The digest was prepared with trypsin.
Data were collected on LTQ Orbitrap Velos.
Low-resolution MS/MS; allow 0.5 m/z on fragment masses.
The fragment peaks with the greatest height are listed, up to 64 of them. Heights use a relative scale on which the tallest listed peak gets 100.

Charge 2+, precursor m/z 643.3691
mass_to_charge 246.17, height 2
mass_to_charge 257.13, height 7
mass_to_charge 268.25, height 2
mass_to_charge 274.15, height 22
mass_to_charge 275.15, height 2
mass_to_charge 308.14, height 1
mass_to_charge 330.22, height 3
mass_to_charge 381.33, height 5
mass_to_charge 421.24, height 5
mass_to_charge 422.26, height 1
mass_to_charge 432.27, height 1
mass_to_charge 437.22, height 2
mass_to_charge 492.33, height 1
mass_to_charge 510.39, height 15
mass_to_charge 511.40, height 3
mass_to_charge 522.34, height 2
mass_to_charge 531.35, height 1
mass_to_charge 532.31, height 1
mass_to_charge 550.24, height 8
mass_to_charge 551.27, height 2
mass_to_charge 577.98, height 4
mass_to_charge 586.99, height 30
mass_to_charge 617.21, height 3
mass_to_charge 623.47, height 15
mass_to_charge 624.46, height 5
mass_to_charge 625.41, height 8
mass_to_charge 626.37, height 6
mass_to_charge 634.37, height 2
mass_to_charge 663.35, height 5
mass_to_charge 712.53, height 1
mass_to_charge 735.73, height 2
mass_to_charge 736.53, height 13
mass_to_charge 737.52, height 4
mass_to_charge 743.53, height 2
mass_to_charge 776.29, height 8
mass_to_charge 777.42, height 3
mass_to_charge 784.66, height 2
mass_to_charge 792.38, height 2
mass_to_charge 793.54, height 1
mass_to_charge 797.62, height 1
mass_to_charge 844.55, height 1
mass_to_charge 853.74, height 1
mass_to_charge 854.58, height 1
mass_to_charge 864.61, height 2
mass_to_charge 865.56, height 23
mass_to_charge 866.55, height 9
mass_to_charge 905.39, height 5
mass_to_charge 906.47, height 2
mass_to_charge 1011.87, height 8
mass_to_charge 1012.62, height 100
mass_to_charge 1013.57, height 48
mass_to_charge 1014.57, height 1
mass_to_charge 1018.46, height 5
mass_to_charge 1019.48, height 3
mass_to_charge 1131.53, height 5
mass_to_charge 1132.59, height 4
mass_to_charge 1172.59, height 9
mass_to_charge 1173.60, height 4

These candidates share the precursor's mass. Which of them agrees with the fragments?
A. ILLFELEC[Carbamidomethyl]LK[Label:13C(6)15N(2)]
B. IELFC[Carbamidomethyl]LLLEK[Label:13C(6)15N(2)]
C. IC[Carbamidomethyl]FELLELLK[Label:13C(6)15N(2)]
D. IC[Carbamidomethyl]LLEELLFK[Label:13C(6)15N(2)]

C, peptide IC[Carbamidomethyl]FELLELLK[Label:13C(6)15N(2)]. Totals of matched b and y ions: 5 for A, 8 for B, 17 for C and 5 for D.

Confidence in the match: 99%
Fragment assignments:
1012.62 y8
1013.57 y8 M+1
586.99 y9(2+)
865.56 y7
274.15 b2
510.39 y4
623.47 y5
736.53 y6
1172.59 y9
866.55 y7 M+1
776.29 b6
550.24 b4
257.13 b2-17
1131.53 b9
1018.46 b8
663.35 b5
624.46 y5 M+1
421.24 b3
381.33 y3
905.39 b7
1173.60 y9 M+1
1132.59 b9 M+1
737.52 y6 M+1
777.42 b6 M+1
1019.48 b8 M+1
511.40 y4 M+1
634.37 p-18(2+)
268.25 y2
246.17 a2
906.47 b7 M+1
551.27 b4 M+1
422.26 b3 M+1